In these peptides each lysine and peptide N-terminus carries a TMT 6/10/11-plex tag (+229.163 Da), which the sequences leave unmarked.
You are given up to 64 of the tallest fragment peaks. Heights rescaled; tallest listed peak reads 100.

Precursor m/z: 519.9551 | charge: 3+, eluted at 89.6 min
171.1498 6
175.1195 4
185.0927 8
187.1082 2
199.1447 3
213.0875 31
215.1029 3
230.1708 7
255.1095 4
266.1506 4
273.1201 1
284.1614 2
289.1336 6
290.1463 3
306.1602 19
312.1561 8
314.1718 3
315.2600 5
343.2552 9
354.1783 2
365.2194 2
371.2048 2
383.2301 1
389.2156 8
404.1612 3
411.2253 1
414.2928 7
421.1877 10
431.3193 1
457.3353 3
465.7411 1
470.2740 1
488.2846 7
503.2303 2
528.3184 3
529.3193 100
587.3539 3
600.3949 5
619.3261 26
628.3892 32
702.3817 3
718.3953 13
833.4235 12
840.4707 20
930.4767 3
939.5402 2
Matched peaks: 171.1498 int VV-CO, 185.0927 int PD-CO, 187.1082 int DV-CO, 199.1447 int VV, 213.0875 int PD, 215.1029 int DV, 230.1708 tag ion, 289.1336 y(2)-NH3, 306.1602 y(2), 312.1561 int DVP, 314.1718 int DVV, 315.2600 a(1), 343.2552 b(1), 371.2048 int VDR, 404.1612 y(3)-NH3, 411.2253 int VPDV, 414.2928 b(2), 421.1877 y(3), 465.7411 y(8)^2, 470.2740 int VVDR, 503.2303 y(4)-NH3, 529.3193 b(3), 600.3949 a(4), 619.3261 y(5), 628.3892 b(4), 718.3953 y(6), 833.4235 y(7), 840.4707 b(6), 930.4767 y(8), 939.5402 b(7)
Likeliest peptide: IADVPDVVVDRM, probability 0.99
Source protein: Isoform A of Calcium-transporting ATPase sarcoplasmic/endoplasmic reticulum type (SERCA, P22700-2)
Precursor neutral mass: 1556.843 Da
Order not shown by the fragments: R11-M12

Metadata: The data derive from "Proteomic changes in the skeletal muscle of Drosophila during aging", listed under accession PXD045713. The sample comes from Drosophila melanogaster. The protein sample was treated with trypsin for digestion. Acquisition: HCD on Orbitrap Fusion.